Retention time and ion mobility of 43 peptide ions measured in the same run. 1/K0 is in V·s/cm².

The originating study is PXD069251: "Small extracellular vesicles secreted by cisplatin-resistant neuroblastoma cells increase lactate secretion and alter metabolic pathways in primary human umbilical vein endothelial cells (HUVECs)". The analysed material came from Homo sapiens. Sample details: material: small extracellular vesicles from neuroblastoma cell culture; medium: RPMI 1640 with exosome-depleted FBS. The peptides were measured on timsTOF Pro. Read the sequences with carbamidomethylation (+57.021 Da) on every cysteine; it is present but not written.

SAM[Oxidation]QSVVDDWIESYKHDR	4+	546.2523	33.6	0.793
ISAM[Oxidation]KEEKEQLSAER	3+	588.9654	10.3	0.823
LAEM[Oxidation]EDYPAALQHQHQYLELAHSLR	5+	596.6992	32.4	0.889
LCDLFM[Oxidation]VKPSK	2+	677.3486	26.4	0.961
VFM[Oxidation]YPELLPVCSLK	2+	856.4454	48.3	1.083
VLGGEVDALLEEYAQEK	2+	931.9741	49.3	1.144
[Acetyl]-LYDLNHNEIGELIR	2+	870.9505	45.1	1.112
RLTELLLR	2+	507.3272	26.6	0.876
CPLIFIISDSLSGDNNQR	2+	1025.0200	52.9	1.236
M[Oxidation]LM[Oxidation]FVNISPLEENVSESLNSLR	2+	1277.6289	55.4	1.317
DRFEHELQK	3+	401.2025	10.7	0.737
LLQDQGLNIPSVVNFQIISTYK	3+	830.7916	55.6	1.055
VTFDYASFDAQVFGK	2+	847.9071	46.7	1.091
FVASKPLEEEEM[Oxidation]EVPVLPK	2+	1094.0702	35.0	1.254
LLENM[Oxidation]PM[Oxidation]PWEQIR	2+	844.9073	34.3	1.065
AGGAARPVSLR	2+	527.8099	10.5	0.879
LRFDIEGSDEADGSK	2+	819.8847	24.6	1.047
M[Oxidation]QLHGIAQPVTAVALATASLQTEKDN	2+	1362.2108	42.5	1.368
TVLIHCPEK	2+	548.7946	13.4	0.870
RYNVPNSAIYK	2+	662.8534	17.3	0.945
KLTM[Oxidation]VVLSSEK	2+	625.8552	16.0	0.942
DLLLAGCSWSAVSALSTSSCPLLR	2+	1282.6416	57.1	1.341
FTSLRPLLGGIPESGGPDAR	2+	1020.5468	37.4	1.186
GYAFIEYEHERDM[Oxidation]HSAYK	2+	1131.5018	19.8	1.249
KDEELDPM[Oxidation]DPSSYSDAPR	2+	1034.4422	21.3	1.143
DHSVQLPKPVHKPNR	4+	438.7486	10.4	0.791
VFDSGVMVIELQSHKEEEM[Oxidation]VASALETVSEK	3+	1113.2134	51.8	1.189
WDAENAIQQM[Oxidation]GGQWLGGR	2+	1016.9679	39.3	1.136
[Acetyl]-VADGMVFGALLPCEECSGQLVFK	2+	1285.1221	55.2	1.318
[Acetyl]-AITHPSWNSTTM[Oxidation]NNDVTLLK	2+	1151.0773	42.0	1.255
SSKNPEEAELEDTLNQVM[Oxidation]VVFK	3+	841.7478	49.9	0.940
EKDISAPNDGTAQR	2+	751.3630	10.0	0.995
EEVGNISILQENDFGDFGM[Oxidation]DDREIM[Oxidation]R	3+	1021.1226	43.1	1.037
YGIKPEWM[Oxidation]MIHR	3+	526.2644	26.1	0.811
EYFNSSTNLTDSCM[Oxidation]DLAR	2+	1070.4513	30.6	1.189
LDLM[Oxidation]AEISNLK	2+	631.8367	38.1	0.935
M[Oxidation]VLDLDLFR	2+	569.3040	46.3	0.893
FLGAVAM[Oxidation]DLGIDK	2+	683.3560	40.9	0.974
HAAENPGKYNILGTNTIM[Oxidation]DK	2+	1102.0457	22.3	1.209
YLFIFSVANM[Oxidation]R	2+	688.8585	47.5	0.984
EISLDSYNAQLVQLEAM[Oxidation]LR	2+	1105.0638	52.1	1.233
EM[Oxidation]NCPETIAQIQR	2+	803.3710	21.7	1.037
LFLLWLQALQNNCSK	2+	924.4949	58.1	1.122